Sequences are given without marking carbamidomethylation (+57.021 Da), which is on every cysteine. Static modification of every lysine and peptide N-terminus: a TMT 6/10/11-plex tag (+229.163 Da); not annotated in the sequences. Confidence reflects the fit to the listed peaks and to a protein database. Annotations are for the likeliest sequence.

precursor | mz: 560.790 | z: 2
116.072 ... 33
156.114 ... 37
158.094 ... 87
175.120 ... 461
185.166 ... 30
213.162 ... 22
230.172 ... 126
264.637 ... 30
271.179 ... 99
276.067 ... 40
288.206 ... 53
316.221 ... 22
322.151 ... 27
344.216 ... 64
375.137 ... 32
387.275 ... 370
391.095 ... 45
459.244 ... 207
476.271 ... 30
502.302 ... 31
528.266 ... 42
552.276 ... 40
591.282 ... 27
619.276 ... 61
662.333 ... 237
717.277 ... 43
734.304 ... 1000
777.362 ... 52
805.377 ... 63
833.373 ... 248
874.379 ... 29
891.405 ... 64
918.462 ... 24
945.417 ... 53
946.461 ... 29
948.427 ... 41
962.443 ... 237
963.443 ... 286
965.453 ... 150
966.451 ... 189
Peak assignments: {"y1": 175.120, "y2": 288.206, "y3": 387.275, "y4": 502.302, "y5": 662.333, "y6": 777.362, "b1": 344.216, "b2": 459.244, "b3": 619.276, "b4": 734.304, "b5": 833.373, "b6": 946.461, "y1-NH3": 158.094, "y2-NH3": 271.179, "b4-NH3": 717.277, "a1": 316.221, "a3": 591.282, "a5": 805.377, "a6": 918.462, "prec-NH3++": 552.276, "internal VL-CO": 185.166, "internal VL": 213.162, "internal DC": 276.067, "internal CDV": 375.137, "internal DCD": 391.095, "tag ion": 230.172}
Possible peptides:
1. NDCDVLR | almost certain, 99%
Mods: only the fixed ones
Elemental formula: C42[13C]4H78N13[15N]O16S
Share of listed intensity explained: 74%
Source protein: Methyltransferase type 12 (Dhaf_4464, B8FVR5)
Taxon: Desulfitobacterium hafniense
Precursor neutral mass: 1119.565 Da

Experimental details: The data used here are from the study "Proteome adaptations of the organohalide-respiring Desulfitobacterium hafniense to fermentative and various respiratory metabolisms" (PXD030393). The sample was taken from Desulfitobacterium hafniense DCB-2. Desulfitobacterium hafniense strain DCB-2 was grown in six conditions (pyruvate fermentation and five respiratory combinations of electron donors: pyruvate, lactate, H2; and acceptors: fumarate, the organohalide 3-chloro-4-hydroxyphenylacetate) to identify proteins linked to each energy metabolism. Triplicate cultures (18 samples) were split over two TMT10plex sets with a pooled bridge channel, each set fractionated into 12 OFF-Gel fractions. Proteolysis was carried out with trypsin. These are HCD spectra acquired on Orbitrap Fusion Lumos.